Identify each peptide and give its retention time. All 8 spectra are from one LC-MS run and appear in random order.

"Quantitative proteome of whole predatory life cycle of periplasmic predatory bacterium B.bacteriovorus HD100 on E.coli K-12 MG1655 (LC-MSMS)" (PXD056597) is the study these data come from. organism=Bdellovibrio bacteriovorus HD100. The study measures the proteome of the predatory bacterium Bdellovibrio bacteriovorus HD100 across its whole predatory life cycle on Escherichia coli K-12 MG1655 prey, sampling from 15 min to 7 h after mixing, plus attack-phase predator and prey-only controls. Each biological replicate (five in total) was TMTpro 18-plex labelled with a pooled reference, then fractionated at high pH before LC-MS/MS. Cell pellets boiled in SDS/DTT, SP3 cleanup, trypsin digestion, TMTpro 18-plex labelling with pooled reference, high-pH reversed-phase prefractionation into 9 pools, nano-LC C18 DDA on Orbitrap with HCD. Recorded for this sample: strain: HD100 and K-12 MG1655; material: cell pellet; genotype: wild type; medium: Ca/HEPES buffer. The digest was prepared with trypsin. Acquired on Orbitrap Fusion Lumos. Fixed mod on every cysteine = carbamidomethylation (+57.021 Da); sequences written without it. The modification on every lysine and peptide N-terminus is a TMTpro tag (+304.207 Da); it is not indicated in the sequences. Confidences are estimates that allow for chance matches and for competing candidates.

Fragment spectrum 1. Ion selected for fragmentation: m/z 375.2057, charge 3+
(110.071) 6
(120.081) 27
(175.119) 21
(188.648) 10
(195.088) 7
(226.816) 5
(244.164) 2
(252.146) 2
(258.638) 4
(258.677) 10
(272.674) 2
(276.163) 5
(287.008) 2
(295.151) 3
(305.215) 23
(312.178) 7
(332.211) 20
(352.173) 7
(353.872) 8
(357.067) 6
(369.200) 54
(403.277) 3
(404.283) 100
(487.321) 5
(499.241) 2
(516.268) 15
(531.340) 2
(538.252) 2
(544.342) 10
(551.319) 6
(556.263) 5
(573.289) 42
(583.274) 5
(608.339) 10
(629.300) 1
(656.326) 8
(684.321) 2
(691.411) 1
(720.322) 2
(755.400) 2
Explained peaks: y1 175.119; y2 312.178; y3 369.200; y4 516.268; y4++ 258.638; y5 573.289; y6 720.322; b1 404.283; b2 551.319; b3 608.339; y2-NH3 295.151; y3-NH3 352.173; y4-NH3 499.241; y5-NH3 556.263; y6-CH4SO 656.326; b2-CH4SO 487.321; b3-CH4SO 544.342; b4-CH4SO 691.411; precursor-CH4SO+++ 353.872; internal-GH 195.088; imm. H 110.071; imm. F 120.081; whole tag 305.215
Call: VM[+15.9949]GFGHR (confidence 0.99)
RT (min): 37.0

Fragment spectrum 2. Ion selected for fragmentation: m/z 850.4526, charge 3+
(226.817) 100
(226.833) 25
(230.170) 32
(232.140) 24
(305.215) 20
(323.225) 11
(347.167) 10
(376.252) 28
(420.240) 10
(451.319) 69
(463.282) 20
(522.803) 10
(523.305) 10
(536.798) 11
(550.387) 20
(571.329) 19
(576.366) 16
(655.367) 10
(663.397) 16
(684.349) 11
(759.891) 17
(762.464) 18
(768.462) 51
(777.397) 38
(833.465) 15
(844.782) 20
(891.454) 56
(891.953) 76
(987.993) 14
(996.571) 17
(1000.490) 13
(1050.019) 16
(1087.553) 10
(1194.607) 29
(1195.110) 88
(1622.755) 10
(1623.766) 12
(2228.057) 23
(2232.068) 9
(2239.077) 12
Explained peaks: y1 451.319; y2 550.387; y4 768.462; y6 996.571; y16++ 1087.553; b1 376.252; b2 463.282; b3 576.366; b4 663.397; b5 762.464; b9++ 655.367; b11++ 777.397; b13++ 891.454; b15++ 1000.490; b16++ 1050.019; precursor-NH3+++ 844.782; whole tag 305.215; b13++ isotope 891.953
Call: ASLSVYNNREDIDSMVK (confidence 0.99)
RT (min): 66.1

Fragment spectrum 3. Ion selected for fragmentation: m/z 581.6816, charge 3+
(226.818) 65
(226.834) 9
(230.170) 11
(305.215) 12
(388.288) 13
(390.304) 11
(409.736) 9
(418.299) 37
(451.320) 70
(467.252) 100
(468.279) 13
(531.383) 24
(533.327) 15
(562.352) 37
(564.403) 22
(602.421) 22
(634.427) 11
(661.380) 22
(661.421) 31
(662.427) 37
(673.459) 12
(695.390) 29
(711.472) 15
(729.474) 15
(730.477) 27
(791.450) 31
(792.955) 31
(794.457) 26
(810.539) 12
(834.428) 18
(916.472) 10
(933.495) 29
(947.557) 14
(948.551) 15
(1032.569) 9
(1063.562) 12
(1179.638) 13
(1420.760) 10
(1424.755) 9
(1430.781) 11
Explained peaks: y1 451.320; y2 564.403; y3 711.472; y4 810.539; b4++ 409.736; b5 933.495; b5++ 467.252; b6 1032.569; b7 1179.638; b5-NH3 916.472; whole tag 305.215
Call: RDLEDVFLK (confidence 0.99)
RT (min): 73.5

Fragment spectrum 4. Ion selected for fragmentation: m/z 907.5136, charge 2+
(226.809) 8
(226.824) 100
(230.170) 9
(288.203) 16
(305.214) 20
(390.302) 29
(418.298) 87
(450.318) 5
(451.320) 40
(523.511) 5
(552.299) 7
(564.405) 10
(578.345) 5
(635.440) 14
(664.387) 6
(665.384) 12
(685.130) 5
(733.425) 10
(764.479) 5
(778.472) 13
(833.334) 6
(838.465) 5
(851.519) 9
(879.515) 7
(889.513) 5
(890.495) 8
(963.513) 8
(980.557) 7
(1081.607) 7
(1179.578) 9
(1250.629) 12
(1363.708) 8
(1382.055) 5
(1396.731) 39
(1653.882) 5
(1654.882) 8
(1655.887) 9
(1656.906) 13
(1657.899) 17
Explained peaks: y1 451.320; y2 564.405; y3 635.440; y4 764.479; y5 851.519; y6 980.557; y7 1081.607; y10 1396.731; b1 418.298; b4 733.425; b6 963.513; b8 1179.578; b9 1250.629; b10 1363.708; a1 390.302; whole tag 305.214
Call: LPSMTESEAIK (confidence 0.99)
RT (min): 68.2

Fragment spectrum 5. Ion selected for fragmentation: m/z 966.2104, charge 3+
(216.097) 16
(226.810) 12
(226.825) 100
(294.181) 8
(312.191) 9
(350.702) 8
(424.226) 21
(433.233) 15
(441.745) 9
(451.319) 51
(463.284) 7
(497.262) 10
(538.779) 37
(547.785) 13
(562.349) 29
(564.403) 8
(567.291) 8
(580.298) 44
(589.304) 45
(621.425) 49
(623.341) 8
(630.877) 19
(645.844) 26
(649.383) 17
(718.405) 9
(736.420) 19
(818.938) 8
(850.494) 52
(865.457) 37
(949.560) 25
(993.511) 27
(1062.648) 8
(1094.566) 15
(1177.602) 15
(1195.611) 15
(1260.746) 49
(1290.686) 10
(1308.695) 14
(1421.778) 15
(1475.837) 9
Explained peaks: y1 451.319; y2 564.403; y3 621.425; y5 850.494; y6 949.560; y7 1062.648; y9 1260.746; y9++ 630.877; y11 1475.837; b2 463.284; b3 562.349; b4 649.383; b5 736.420; b6 865.457; b7 993.511; b8 1094.566; b9 1195.611; b10 1308.695; b11 1421.778; b5-H2O 718.405; b9-H2O 1177.602; b10-H2O 1290.686; internal-NT 216.097; internal-PTL-H2O 294.181; internal-PTL 312.191
Call: GTVSSEQTTILNTPTLVNDGIK (confidence 0.99)
RT (min): 78.2

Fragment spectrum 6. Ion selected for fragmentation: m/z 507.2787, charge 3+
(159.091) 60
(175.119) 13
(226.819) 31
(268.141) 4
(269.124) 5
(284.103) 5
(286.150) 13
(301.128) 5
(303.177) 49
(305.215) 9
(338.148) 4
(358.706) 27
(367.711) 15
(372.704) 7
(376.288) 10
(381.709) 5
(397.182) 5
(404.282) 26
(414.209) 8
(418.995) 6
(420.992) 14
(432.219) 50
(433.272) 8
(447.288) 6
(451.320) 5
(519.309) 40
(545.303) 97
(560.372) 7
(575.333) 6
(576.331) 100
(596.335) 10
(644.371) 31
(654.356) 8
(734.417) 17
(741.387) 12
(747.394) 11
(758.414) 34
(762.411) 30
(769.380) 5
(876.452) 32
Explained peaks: y1 175.119; y2 303.177; y3 432.219; y4 545.303; y5 644.371; y6 758.414; b1 404.282; b2 519.309; b3 576.331; b4 762.411; b5 876.452; y2-NH3 286.150; y3-H2O 414.209; y6-NH3 741.387; a1 376.288; a4 734.417; internal-WN 301.128; imm. W 159.091; whole tag 305.215
Call: VDGWNVLEQR (confidence 0.99)
RT (min): 71.7

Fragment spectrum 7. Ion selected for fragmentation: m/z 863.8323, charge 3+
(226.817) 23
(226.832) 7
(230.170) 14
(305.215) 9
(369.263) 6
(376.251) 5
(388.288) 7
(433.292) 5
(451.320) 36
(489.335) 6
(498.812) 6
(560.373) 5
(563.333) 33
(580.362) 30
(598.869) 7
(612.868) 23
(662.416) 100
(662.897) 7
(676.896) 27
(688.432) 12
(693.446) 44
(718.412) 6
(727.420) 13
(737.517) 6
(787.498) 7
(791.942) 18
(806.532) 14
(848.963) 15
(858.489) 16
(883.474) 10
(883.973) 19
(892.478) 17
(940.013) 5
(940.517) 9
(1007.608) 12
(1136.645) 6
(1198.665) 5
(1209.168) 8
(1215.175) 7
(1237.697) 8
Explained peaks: y1 451.320; y2 580.362; y3 693.446; y4 806.532; y6 1007.608; y7 1136.645; y8 1237.697; b1 737.517; b1++ 369.263; b2++ 433.292; b3++ 498.812; b4++ 563.333; b5++ 612.868; b6++ 676.896; b7++ 727.420; b8++ 791.942; b9++ 848.963; b10++ 892.478; b7-H2O++ 718.412; b10-H2O++ 883.474; b10-NH3++ 883.973; b11-H2O++ 940.013; whole tag 305.215; b11-H2O++ isotope 940.517
Call: KQMEVQTENSILEK (confidence 0.99)
RT (min): 63.1

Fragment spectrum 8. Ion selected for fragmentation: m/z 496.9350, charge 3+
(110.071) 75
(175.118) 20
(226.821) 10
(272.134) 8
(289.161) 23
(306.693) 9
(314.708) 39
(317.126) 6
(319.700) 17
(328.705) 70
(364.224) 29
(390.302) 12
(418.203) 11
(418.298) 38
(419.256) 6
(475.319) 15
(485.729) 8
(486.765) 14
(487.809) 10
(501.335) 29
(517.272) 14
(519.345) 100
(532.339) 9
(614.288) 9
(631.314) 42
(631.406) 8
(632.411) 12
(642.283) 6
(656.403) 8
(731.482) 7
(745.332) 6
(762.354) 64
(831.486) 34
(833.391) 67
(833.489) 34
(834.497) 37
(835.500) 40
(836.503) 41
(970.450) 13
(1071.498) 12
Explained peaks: y1 175.118; y2 289.161; y3 418.203; y4 517.272; y5 631.314; y6 762.354; y7 833.391; y8 970.450; y8++ 485.729; y9 1071.498; b1 418.298; b2 519.345; b3 656.403; b3++ 328.705; b4++ 364.224; b6++ 486.765; y2-NH3 272.134; y5-NH3 614.288; y6-NH3 745.332; b2-H2O 501.335; b3-H2O++ 319.700; a1 390.302; internal-AMN 317.126; imm. H 110.071
Call: ITHAMNVENR (confidence 0.99)
RT (min): 41.8